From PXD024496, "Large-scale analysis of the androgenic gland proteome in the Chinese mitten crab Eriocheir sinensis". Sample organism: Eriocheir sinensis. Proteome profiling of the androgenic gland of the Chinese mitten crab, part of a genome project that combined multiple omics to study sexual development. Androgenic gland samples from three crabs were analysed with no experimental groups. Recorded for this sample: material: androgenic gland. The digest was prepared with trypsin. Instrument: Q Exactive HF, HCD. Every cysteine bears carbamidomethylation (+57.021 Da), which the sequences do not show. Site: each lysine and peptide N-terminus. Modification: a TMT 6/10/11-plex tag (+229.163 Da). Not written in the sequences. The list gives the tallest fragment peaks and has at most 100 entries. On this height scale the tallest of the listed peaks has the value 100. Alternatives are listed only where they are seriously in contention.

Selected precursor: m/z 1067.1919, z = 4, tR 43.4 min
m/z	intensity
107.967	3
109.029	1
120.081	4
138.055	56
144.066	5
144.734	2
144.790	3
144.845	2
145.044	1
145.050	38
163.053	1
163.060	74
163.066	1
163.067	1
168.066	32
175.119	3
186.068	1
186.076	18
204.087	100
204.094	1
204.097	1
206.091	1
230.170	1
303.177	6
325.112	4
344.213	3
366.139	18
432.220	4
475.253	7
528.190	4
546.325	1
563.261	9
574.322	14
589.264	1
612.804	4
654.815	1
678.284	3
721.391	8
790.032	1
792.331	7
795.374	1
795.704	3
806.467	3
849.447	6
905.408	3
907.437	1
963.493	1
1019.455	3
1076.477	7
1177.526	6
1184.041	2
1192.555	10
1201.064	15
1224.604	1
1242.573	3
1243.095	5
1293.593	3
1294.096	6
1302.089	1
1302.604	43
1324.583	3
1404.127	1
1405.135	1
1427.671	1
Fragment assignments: nothing assigned
Sequence: unassigned